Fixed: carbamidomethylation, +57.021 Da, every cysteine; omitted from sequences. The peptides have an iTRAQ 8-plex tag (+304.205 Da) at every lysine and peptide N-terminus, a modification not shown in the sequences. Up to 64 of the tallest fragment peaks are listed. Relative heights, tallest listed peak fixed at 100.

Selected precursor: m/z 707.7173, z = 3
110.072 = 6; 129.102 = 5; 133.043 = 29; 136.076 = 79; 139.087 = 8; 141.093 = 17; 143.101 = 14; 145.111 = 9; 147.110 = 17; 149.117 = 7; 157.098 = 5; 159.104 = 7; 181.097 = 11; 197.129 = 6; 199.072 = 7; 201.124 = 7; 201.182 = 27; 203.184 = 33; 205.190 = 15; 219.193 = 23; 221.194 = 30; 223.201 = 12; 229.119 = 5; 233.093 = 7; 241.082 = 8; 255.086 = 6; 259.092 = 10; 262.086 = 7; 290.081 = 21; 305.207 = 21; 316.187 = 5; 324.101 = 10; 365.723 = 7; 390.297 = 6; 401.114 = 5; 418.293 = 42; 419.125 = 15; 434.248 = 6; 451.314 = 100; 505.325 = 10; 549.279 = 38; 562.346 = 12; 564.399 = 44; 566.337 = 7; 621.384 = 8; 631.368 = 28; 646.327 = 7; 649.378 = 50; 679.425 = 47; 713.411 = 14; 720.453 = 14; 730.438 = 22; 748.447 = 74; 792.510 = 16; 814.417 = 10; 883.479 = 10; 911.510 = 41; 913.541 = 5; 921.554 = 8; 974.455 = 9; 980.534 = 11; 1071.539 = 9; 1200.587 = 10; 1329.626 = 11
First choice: LSGSVYCEEIDIK (prob. 0.99)
Modifications: only the fixed ones; Chemical formula: C79[13C]14H153N21[15N]2O30S; Intensity explained: 62%; Taxon: Sus scrofa; Specificity: one end was not made by the enzyme; Residues the ladder does not order: none
Peak identities:
133.043,imm(C(cam))
136.076,imm(Y)
201.124,internal ID-CO
229.119,internal ID
241.082,internal EE-H2O
259.092,internal EE
262.086,internal CE-CO
290.081,internal CE
324.101,internal YC
390.297,a1
418.293,b1
451.314,y1
505.325,b2
562.346,b3
564.399,y2
621.384,a4
631.368,b4-H2O
649.378,b4
679.425,y3
720.453,a5
730.438,b5-H2O
748.447,b5
792.510,y4
911.510,b6
921.554,y5
1071.539,b7
1200.587,b8
1329.626,b9

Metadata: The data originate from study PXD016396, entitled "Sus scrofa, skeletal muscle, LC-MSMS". The sample originates from Sus scrofa domesticus. Protein cleavage by trypsin. Acquisition details: instrument Orbitrap Fusion, fragmentation HCD.